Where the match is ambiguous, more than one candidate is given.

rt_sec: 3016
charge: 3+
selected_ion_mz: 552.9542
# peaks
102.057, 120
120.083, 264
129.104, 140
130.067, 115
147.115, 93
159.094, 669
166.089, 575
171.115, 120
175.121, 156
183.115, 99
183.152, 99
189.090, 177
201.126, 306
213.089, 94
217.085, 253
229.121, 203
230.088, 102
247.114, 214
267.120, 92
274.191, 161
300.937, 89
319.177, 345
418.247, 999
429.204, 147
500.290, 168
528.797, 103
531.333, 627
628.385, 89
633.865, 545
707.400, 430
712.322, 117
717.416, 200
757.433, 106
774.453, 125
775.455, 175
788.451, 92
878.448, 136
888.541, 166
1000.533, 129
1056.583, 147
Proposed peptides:
1. VEPTETPDAWIVSGR: confident, 99%
Mods: none
Precursor error: +15.2 ppm
Explained intensity: 45%
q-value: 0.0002
Source protein: Large ribosomal subunit assembly factor BipA (typA, A0A1D2L7H3)
Location: 351-365
Species: Brochothrix thermosphacta
Measured neutral mass: 1655.841 Da
Order not shown by the fragments: V1-E2, P3-T6, P7-D8, S13-G14
Matched peaks: 102.057 = Imm-E, 159.094 = Imm-W, 175.121 = y1, 201.126 = a2, 213.089 = internal-PD, 229.121 = b2, 319.177 = y3, 418.247 = y4, 429.204 = internal-PTET, 531.333 = y5, 717.416 = y6, 788.451 = y7, 1000.533 = y9

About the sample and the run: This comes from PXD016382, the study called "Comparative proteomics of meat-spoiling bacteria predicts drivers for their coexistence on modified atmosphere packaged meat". Experimental condition: material: bacterial cells; medium: meat simulation medium; time: exponential growth phase. Enzyme used for proteolysis: trypsin. Mass spectrometer Q Exactive HF-X, fragmentation HCD.